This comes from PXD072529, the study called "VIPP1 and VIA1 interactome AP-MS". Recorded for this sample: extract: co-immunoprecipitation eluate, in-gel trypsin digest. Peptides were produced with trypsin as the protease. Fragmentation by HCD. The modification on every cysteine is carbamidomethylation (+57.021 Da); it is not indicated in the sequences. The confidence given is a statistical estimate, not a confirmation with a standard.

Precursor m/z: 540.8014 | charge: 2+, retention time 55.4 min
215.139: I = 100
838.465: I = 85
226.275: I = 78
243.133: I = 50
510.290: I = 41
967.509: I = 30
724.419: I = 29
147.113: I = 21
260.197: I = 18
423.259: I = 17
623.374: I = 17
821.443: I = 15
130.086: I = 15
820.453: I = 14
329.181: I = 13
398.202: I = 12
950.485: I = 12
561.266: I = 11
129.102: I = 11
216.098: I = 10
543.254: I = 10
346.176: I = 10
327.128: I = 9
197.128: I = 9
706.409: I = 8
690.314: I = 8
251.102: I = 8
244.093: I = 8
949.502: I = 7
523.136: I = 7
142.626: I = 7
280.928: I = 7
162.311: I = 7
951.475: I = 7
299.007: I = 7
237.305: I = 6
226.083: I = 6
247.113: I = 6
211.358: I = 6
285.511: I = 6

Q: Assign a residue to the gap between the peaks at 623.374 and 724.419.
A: The residue matching the gap of 101.045 is threonine (T), residue mass 101.048.

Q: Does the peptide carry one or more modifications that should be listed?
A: No, none.

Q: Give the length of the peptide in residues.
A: It has 9 residues.

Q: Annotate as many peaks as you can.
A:
y1 147.113
y2 260.197
y3 423.259
y4 510.290
y5 623.374
y6 724.419
y7 838.465
y8 967.509
b2 243.133
y1-H2O 129.102
y1-NH3 130.086
y6-H2O 706.409
y7-H2O 820.453
y7-NH3 821.443
y8-H2O 949.502
y8-NH3 950.485
a2 215.139
a3 329.181
int(NT) 216.098
int(EN-H2O) 226.083
int(EN) 244.093
int(SY) 251.102

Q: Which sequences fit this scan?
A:
#1 LENTISYIK (high, 99%)

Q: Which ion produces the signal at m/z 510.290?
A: That peak, m/z 510.290, is y4: the last 4 residues (SYIK), charge 1+.

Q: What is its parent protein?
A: Uncharacterized protein (CHLRE_09g405050v5, A0A2K3DCJ3, Chlamydomonas reinhardtii), residues 182 to 190.

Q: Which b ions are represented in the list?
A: b2.